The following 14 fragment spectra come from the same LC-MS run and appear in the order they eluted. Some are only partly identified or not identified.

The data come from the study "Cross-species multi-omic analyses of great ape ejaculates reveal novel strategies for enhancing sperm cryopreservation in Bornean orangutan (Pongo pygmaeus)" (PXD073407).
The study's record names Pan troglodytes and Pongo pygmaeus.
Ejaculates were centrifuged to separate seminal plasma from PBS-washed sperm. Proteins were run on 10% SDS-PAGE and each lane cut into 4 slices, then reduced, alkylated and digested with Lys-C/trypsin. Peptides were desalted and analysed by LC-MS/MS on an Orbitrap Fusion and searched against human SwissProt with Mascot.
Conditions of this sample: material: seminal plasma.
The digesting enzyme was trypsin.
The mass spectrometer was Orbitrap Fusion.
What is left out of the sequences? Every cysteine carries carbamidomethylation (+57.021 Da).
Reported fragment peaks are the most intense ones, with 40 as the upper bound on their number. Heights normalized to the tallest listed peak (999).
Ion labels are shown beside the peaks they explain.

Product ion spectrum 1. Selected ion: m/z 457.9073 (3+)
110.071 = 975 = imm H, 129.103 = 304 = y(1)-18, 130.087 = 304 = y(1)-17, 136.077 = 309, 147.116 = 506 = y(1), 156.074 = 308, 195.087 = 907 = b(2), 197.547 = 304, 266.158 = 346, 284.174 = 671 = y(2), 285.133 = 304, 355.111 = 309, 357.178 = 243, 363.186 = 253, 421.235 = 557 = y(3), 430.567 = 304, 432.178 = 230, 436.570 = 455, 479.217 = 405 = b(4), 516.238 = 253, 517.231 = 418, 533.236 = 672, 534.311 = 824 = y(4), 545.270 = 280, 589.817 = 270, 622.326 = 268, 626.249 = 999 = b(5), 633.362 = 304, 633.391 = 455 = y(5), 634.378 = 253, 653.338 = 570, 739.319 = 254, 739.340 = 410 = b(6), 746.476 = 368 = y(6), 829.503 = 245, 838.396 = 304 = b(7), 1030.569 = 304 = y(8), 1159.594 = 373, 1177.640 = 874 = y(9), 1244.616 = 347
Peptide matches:
1. GHFHM[Oxidation]IVIHHK (prob. 99%)
Modifications: oxidation on M5
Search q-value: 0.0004

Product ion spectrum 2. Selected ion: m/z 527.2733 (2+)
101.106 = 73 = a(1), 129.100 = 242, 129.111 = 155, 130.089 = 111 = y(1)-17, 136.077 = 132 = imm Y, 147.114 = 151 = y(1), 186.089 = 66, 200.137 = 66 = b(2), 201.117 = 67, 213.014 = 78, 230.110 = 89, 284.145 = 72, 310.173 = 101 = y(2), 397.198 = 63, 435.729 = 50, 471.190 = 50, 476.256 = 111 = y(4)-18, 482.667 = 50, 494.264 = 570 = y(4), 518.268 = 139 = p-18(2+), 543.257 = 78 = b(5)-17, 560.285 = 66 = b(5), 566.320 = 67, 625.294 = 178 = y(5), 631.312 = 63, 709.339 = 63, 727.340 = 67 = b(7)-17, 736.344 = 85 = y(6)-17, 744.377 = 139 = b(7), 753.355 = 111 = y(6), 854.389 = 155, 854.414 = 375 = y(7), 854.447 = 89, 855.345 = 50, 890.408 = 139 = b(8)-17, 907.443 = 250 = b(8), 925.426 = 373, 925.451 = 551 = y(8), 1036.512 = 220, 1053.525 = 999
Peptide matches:
1. KATQMPSYK (prob. 99%)
Modifications: none
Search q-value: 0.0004
Protein match: acid phosphatase (ACPP, Q3I1Z6)

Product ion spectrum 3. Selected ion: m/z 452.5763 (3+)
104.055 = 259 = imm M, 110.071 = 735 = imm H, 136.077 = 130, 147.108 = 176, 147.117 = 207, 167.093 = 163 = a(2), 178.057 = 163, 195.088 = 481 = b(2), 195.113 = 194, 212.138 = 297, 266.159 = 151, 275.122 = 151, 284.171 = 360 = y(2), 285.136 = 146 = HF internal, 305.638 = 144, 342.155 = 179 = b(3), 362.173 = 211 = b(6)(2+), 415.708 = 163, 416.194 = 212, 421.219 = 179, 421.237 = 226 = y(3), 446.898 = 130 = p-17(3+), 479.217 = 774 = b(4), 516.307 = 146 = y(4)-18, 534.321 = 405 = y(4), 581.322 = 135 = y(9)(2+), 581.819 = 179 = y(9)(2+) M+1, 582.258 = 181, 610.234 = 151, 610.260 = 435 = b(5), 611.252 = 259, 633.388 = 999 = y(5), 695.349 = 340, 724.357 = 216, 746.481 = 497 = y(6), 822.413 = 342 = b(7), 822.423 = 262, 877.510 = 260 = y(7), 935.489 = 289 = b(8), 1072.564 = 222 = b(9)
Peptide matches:
1. GHFHMIVIHHK (prob. 99%)
Modifications: none
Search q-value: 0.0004

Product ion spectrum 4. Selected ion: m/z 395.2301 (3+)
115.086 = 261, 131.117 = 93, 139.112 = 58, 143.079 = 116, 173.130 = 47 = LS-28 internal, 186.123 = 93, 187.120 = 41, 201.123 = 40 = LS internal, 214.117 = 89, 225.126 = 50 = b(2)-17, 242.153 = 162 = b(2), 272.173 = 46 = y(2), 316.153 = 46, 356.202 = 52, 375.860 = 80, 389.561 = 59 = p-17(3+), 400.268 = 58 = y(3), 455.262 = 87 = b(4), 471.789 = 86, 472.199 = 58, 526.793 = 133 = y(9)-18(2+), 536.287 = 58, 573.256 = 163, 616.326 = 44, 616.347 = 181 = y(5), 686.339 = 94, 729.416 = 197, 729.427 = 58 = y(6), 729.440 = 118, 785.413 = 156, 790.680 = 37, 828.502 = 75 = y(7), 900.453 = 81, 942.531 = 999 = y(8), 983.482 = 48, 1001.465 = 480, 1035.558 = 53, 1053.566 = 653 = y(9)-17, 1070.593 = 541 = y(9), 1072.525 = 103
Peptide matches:
1. IQNVLSEKPR (prob. 99%)
Modifications: none
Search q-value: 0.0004
Protein match: Paraoxonase (PON3, A0A2I3SMF6)

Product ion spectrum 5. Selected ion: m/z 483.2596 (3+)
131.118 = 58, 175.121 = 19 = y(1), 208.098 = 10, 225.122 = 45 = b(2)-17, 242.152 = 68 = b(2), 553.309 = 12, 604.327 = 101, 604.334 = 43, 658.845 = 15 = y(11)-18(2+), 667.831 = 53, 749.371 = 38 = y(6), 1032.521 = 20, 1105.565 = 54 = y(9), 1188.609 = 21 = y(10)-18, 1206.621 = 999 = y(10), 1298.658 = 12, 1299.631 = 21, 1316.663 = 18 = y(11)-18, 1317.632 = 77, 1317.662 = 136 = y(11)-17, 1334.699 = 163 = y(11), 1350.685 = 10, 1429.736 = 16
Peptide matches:
1. LQTSLRPAYQDR (prob. 90%)
Modifications: none
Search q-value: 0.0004
Protein match: Semenogelin-2 (SEMG2, P0C7A5)

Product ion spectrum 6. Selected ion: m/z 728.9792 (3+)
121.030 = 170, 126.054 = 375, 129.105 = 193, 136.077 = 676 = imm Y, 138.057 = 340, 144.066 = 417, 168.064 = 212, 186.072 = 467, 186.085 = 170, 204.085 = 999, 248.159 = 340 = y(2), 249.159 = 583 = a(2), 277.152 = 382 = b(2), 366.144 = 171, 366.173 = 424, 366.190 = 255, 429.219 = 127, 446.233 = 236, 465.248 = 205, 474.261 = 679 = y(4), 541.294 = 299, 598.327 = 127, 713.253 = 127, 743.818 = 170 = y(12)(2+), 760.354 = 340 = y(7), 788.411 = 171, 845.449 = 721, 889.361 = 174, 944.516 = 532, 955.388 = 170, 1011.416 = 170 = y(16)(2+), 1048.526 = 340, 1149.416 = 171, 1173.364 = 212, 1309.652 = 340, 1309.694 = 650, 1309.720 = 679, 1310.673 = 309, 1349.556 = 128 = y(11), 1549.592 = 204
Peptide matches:
1. YLYVCHYCHEGNDPETK (prob. 90%)
Modifications: only the fixed ones
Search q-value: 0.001
Protein match: CRISP1 isoform 2 (CRISP1, A0A6D2X370)

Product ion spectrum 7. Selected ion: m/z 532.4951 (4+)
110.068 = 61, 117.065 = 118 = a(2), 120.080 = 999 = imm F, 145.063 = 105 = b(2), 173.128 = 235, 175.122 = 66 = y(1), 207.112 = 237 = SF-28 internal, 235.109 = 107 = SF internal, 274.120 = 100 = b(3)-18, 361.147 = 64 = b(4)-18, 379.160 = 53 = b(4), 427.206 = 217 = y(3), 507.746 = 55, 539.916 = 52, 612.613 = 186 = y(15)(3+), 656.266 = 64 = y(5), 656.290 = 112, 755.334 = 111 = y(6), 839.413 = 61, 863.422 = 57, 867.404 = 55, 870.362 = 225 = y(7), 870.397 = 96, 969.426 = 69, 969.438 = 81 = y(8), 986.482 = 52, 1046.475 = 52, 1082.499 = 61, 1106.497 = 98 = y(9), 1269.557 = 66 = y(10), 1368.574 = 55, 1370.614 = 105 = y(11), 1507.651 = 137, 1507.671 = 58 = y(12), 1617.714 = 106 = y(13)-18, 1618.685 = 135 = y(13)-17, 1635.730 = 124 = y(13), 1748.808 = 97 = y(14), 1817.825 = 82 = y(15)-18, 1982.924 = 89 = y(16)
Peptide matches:
1. GSFSIQHTYHVDVNDHDR (prob. 99%)
Modifications: none
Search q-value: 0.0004
Protein match: Semenogelin-2 (SEMG2, P0C7A5)

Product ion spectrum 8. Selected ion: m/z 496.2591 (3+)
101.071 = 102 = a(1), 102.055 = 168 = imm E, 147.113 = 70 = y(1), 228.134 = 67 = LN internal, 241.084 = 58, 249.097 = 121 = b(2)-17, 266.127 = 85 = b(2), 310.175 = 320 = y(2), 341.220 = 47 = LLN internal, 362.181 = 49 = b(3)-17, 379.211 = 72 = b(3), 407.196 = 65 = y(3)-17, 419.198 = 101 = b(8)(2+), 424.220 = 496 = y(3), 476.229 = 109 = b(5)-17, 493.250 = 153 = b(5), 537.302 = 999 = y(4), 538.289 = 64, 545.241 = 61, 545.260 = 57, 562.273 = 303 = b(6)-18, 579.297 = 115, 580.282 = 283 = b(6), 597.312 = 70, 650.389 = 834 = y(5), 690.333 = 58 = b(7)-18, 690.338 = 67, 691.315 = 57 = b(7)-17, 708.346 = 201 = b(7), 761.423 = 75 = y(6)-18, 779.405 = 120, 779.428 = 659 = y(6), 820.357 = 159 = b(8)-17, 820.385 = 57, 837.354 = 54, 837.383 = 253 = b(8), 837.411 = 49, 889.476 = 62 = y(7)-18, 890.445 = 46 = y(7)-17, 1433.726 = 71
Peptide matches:
1. QHLGGSQELLNYK (prob. 99%)
Modifications: none
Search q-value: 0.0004
Protein match: Semenogelin-2 (SEMG2, P0C7A5)

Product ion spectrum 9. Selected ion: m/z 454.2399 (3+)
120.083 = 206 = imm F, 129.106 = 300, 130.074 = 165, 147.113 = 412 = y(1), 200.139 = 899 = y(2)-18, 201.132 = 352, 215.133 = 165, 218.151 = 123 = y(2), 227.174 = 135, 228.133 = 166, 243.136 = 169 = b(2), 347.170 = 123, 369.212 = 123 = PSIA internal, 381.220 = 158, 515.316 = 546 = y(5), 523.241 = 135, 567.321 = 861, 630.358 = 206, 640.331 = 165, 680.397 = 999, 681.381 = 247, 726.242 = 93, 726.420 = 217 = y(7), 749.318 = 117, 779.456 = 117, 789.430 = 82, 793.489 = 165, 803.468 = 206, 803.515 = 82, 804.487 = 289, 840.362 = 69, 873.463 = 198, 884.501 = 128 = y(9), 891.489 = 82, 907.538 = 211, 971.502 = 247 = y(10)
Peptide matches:
1. LEFSTGPNPSIAK (prob. 50%)
2. LEFSTGPNPSLAK (prob. 50%)
Leucine and isoleucine cannot be told apart here.

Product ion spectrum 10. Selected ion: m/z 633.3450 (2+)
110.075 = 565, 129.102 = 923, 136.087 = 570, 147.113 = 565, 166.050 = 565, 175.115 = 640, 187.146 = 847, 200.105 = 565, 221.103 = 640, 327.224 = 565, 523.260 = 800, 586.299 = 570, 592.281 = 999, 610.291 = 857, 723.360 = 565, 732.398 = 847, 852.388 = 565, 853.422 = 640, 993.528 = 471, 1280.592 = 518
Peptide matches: unassigned

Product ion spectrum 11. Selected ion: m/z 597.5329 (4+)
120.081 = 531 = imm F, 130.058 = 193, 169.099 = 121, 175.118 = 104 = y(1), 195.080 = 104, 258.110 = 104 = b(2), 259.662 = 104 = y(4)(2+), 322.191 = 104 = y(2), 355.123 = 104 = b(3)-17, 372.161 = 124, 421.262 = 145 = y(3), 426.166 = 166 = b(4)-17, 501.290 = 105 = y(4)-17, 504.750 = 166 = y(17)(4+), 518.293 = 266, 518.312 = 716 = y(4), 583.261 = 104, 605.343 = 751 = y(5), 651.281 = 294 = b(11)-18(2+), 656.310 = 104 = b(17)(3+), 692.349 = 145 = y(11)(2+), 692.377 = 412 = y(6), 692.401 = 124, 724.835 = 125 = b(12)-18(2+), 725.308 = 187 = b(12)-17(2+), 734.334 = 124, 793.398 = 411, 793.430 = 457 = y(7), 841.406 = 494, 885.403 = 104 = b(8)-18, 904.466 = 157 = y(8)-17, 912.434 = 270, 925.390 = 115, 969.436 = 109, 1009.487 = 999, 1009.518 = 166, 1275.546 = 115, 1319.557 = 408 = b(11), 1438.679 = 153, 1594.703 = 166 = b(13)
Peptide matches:
1. QENAVSHHTWEFQTSSPVFR (prob. 99%)
Modifications: none
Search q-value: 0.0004
Protein match: Protein-glutamine gamma-glutamyltransferase 4 (TGM4, Q3I1X4)

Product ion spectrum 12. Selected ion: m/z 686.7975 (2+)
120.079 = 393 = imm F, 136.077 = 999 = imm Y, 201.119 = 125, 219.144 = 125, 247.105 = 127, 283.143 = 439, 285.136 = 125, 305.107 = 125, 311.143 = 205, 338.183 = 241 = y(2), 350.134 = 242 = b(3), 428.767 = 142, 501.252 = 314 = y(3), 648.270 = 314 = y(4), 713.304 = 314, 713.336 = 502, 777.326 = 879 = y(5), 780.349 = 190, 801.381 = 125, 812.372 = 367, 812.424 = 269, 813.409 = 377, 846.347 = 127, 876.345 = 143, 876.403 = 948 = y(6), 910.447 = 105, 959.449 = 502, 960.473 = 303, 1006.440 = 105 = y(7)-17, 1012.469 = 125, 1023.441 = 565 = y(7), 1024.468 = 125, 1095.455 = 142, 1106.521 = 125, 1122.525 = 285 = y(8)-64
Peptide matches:
1. GEYFVEM[Oxidation]YYR (prob. 99%)
Modifications: oxidation on M7
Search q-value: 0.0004

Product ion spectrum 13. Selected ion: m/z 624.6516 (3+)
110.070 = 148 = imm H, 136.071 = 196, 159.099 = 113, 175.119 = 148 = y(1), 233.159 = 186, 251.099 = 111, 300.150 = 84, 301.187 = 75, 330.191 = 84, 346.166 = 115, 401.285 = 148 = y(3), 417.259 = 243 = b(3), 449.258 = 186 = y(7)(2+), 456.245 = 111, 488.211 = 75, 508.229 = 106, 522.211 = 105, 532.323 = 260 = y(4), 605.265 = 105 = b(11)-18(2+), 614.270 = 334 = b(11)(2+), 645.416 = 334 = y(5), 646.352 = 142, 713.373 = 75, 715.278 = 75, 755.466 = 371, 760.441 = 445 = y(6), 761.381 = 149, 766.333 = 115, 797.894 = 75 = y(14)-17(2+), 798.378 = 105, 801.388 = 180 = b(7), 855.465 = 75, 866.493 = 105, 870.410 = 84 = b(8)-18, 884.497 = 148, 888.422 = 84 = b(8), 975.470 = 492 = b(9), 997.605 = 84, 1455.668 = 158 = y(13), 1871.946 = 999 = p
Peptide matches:
1. FLRPGDDSSHDLMLLR (prob. 99%)
Modifications: none
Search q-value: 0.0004

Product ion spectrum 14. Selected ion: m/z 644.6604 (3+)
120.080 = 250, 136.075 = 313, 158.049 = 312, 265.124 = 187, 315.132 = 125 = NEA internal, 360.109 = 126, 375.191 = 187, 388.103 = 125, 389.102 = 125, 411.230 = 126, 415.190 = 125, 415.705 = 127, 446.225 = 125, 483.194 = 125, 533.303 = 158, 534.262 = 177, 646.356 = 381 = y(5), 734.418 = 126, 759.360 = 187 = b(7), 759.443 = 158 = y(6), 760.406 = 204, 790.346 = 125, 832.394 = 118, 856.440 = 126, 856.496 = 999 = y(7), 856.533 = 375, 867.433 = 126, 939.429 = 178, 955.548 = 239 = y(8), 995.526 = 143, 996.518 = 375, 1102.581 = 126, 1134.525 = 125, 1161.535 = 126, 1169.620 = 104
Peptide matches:
1. TSDVLNEAM[Oxidation]VPLIETQR (prob. 90%)
Modifications: oxidation on M9
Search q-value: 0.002
Protein match: Transmembrane protease serine 2 (TMPRSS2, Q3I1V1)